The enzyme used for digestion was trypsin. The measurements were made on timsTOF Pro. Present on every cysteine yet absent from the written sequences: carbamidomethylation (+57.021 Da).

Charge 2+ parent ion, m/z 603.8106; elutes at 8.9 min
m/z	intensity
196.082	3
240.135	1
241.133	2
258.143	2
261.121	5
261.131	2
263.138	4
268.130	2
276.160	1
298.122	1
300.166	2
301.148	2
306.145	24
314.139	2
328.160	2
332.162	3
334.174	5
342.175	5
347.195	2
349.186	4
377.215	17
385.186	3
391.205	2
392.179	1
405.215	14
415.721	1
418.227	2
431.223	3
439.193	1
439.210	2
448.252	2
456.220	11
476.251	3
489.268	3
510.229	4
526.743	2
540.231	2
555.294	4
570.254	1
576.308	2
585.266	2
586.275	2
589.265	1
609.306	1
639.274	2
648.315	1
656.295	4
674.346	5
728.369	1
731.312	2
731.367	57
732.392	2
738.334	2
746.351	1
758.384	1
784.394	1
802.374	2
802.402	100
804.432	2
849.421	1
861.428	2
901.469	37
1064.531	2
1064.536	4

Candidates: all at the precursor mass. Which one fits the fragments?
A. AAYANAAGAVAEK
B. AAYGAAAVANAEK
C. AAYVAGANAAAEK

AAYVAGANAAAEK, choice C. Matched b and y fragment ions: 6 for A, 5 for B and 12 for C.

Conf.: almost certain, 99%
Identified fragments: {"y9": 802.402, "y8": 731.367, "y10": 901.469, "b3": 306.145, "a4": 377.215, "b4": 405.215, "AYV internal": 334.174, "y7": 674.346, "y11": 1064.536, "YV internal": 263.138, "y5": 489.268, "b5": 476.251, "y6-NH3": 586.275, "y4": 418.227, "y3": 347.195, "a5": 448.252, "ANAA internal": 328.160, "y2-H2O": 258.143, "y9-H2O": 784.394, "y2": 276.160}